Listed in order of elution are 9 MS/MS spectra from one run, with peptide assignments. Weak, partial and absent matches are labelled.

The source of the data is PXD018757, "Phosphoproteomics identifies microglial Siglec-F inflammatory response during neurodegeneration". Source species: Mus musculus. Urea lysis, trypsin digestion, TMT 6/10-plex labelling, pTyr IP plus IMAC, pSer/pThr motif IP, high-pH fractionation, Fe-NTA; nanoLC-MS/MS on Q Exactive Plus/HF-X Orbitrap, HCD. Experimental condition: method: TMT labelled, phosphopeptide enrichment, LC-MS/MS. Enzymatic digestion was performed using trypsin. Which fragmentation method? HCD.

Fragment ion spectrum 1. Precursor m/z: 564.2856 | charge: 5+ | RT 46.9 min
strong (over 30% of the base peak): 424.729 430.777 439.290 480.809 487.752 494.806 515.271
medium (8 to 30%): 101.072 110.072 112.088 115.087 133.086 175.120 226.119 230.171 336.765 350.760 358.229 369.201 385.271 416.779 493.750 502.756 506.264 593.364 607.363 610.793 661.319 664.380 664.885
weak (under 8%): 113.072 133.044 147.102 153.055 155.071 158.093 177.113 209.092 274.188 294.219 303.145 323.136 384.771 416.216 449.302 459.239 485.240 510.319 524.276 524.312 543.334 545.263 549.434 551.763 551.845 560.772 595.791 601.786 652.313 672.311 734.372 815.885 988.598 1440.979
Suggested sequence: [+229.1629]-K[+229.1629]LC[+57.0215]QPQNATTDSS[+79.9663]PPREHGR
Conf.: 0.95
Annotation: 175.12 y1; 369.20 y3; 424.73 y7++; 294.22 b1++; 350.76 b2++; 430.78 b3++; 988.60 b4; 494.81 b4++; 543.33 b5++; 607.36 b6++; 664.38 b7++; 158.09 y1-NH3; 734.37 y6-NH3; 416.22 y7-NH3++; 459.24 y8-H3PO4++; 502.76 y9-H3PO4++; 610.79 y11-H3PO4++; 661.32 y12-H3PO4++; 226.12 int QP; 101.07 immonium Q; 110.07 immonium H; 112.09 immonium R-NH3; 133.04 immonium C(cam); 230.17 tag ion; 664.89 b7++ isotope

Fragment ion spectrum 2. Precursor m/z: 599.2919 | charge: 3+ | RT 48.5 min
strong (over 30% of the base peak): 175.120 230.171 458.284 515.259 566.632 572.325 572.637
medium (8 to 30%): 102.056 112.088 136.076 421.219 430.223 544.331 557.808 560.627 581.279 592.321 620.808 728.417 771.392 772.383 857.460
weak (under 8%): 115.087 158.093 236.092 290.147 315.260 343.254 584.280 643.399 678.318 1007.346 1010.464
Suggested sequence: [+229.1629]-LDNVGETRS[+79.9663]PQDR
Conf.: 0.99
Annotation: 175.12 y1; 290.15 y2; 515.26 y4; 343.25 b1; 458.28 b2; 572.33 b3; 728.42 b5; 857.46 b6; 557.81 b8++; 158.09 y1-NH3; 584.28 y5-H3PO4; 421.22 y7-H3PO4++; 620.81 y11-H3PO4++; 678.32 y12-H3PO4++; 592.32 b9-H3PO4++; 315.26 a1; 544.33 a3; 566.63 precursor-H3PO4+++; 102.06 immonium E; 112.09 immonium R-NH3; 230.17 tag ion

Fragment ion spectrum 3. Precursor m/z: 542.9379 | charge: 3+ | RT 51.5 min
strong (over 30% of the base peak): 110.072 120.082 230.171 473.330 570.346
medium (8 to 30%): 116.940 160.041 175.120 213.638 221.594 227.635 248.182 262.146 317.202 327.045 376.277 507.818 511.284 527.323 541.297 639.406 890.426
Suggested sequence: [+229.1629]-SHSFSDPS[+79.9663]PK[+229.1629]
Conf.: 0.99
Annotation: 376.28 y1; 473.33 y2; 317.20 b1; 227.64 b2++; 541.30 b3; 890.43 b6; 639.41 y4-H3PO4; 262.15 b3-H2O++; 110.07 immonium H; 120.08 immonium F; 230.17 tag ion

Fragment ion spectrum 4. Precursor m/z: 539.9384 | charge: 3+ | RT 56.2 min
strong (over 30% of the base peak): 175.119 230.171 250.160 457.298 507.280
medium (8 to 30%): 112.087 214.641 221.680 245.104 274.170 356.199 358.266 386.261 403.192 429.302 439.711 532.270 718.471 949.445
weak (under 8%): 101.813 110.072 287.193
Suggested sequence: [+229.1629]-GVAPADS[+79.9663]PDAPRR
Conf.: 0.99
Annotation: 175.12 y1; 214.64 y3++; 250.16 y4++; 356.20 y6++; 287.19 b1; 386.26 b2; 457.30 b3; 532.27 y10-H3PO4++; 358.27 a2; 429.30 a3; 507.28 precursor-H3PO4+++; 112.09 immonium R-NH3; 230.17 tag ion

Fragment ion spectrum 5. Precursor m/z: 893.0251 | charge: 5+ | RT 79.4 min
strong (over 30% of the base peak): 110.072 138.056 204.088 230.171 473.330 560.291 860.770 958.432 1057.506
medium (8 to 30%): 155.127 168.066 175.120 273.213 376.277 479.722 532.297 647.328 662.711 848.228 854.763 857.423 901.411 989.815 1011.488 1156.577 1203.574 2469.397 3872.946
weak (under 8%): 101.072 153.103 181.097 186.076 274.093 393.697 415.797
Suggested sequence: [+229.1629]-DTNPEDGVVIS[+79.9663]EHGEDEM[+15.9949]DM[+15.9949]ESEK[+229.1629]EEEK[+229.1629]PK[+229.1629]
Conf.: 0.50
Other possibilities: [+229.1629]-DTNPEDGVVISEHGEDEM[+15.9949]DM[+15.9949]ES[+79.9663]EK[+229.1629]EEEK[+229.1629]PK[+229.1629] (confidence 0.40)
Localization is not certain.
Annotation for the first candidate: 376.28 y1; 473.33 y2; 415.80 y3++; 560.29 b3; 901.41 b6; 958.43 b7; 1057.51 b8; 1156.58 b9; 532.30 a3; 110.07 immonium H; 230.17 tag ion

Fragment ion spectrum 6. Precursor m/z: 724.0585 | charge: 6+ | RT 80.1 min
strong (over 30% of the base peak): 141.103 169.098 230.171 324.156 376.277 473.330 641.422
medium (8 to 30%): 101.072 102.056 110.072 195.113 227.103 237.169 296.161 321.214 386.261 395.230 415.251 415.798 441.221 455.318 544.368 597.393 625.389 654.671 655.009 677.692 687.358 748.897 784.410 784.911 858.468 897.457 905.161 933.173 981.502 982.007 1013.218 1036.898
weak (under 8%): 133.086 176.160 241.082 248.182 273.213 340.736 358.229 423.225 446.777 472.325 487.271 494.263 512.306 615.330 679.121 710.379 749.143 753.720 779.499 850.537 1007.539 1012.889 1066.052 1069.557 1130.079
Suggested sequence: [+229.1629]-QEQHEEEK[+229.1629]APEVS[+79.9663]PAQPK[+229.1629]PGVAAPPEVAPAPK[+229.1629]
Conf.: 0.90
Annotation: 376.28 y1; 473.33 y2; 237.17 y2++; 544.37 y3; 641.42 y4; 321.21 y4++; 358.23 b1; 487.27 b2; 615.33 b3; 441.22 b5++; 748.90 b8++; 784.41 b9++; 897.46 b11++; 455.32 y2-H2O; 981.50 b13-H3PO4++; 324.16 int PPE; 423.23 int PPEV; 494.26 int PPEVA; 779.50 int PK[+229.1629]PGVA; 101.07 immonium Q; 102.06 immonium E; 110.07 immonium H; 230.17 tag ion; 784.91 b9++ isotope; 982.01 b13-H3PO4++ isotope

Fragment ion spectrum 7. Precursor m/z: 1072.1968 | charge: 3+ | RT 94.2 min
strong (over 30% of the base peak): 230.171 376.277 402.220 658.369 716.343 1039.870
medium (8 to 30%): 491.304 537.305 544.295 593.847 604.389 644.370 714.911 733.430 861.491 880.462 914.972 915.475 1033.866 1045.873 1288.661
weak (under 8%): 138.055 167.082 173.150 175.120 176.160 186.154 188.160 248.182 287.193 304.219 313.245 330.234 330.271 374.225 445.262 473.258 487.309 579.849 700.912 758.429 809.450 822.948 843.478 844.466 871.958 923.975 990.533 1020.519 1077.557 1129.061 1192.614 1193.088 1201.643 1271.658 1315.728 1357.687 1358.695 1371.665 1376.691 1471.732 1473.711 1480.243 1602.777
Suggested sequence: [+229.1629]-GDAAGDK[+229.1629]LELSEDS[+79.9663]PNSEQELDK[+229.1629]
Conf.: 0.99
Annotation: 376.28 y1; 491.30 y2; 604.39 y3; 733.43 y4; 861.49 y5; 990.53 y6; 1077.56 y7; 1288.66 y9; 1371.67 y20++; 287.19 b1; 402.22 b2; 473.26 b3; 544.30 b4; 716.34 b6; 537.31 b7++; 593.85 b8++; 1315.73 b9; 658.37 b9++; 714.91 b10++; 758.43 b11++; 822.95 b12++; 880.46 b13++; 843.48 y5-H2O; 844.47 y5-NH3; 1357.69 y10-H3PO4; 914.97 b14-H3PO4++; 1020.52 b16-H3PO4++; 374.23 a2; 445.26 a3; 230.17 tag ion; 915.48 b14-H3PO4++ isotope; 1358.70 y10-H3PO4 isotope

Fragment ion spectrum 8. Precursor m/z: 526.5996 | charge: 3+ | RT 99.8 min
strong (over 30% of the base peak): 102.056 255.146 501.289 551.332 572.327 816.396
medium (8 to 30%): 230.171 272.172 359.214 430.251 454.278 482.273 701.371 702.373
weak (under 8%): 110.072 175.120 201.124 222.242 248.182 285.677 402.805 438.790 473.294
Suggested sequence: [+229.1629]-EAAAEDIPS[+79.9663]LPR
Conf.: 0.99
Annotation: 175.12 y1; 272.17 y2; 359.21 b1; 430.25 b2; 501.29 b3; 572.33 b4; 701.37 b5; 816.40 b6; 255.15 y2-NH3; 454.28 y4-H3PO4; 551.33 y5-H3PO4; 473.29 a3; 102.06 immonium E; 230.17 tag ion

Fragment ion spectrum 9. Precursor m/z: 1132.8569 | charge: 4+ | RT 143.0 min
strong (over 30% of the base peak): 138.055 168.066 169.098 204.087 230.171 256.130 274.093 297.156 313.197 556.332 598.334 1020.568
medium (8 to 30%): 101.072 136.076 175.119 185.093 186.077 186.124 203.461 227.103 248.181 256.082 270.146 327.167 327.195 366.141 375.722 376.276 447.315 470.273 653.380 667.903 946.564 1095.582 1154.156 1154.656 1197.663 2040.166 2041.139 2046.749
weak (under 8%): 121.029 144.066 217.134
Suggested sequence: [+229.1629]-VSAS[+79.9663]PPPVTASTPAQFTSVSPAVPEFLK[+229.1629]TPLTADQPPTR
Conf.: 0.75
Other possibilities: [+229.1629]-VS[+79.9663]ASPPPVTASTPAQFTSVSPAVPEFLK[+229.1629]TPLTADQPPTR (confidence 0.10)
Localization is not certain.
Annotation for the first candidate: 175.12 y1; 470.27 y4; 598.33 y5; 1095.58 y10; 556.33 y13+++; 2040.17 y16; 1020.57 y16++; 1154.16 y19++; 1197.66 y20++; 653.38 b5-H3PO4; 946.56 b8-H3PO4; 256.13 int SPA; 270.15 int TPA; 297.16 int PAQ; 101.07 immonium Q; 230.17 tag ion; 1154.66 y19++ isotope